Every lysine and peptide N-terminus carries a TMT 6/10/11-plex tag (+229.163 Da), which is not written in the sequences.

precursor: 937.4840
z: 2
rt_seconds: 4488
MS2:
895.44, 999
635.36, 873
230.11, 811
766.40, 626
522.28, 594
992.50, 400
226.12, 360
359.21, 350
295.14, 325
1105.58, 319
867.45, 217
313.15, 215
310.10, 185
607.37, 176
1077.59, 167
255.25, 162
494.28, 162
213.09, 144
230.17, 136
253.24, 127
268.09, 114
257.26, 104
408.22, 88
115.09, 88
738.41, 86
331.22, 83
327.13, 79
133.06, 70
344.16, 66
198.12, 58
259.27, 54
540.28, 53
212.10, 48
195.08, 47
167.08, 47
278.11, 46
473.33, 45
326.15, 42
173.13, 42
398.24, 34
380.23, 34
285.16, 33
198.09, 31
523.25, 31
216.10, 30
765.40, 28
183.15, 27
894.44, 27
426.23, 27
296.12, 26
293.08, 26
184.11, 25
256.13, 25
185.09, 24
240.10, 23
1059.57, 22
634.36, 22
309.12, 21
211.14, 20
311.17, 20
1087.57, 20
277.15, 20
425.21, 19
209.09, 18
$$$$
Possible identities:
  EYLMEPLPQSINPN (almost certain)
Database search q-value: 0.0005; Taxon: Pisum sativum; Precursor neutral mass: 1872.953 Da; Specificity: one end was not made by the enzyme; Stretches of unproven order: P8-I11
Explained peaks:
y1: 133.06
y2: 230.11
y3: 344.16
b1: 359.21
b2: 522.28
b3: 635.36
b4: 766.40
b5: 895.44
b6: 992.50
b7: 1105.58
y2-H2O: 212.10
y2-NH3: 213.09
y3-H2O: 326.15
y3-NH3: 327.13
b7-H2O: 1087.57
a1: 331.22
a2: 494.28
a3: 607.37
a4: 738.41
a5: 867.45
a7: 1077.59
int(PL-CO): 183.15
int(QS-H2O): 198.09
int(PQ-CO): 198.12
int(PL): 211.14
int(QS): 216.10
int(PQ): 226.12
int(YL): 277.15
int(PQS-H2O): 295.14
int(PQS): 313.15
int(LPQS): 426.23
int(PQSIN): 540.28
cleaved tag: 230.17

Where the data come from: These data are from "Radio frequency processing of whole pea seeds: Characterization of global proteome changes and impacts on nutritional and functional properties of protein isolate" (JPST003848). Organism(s): Lathyrus oleraceus subsp. oleraceus. Peptides were generated by digestion with trypsin. Which instrument? Q Exactive.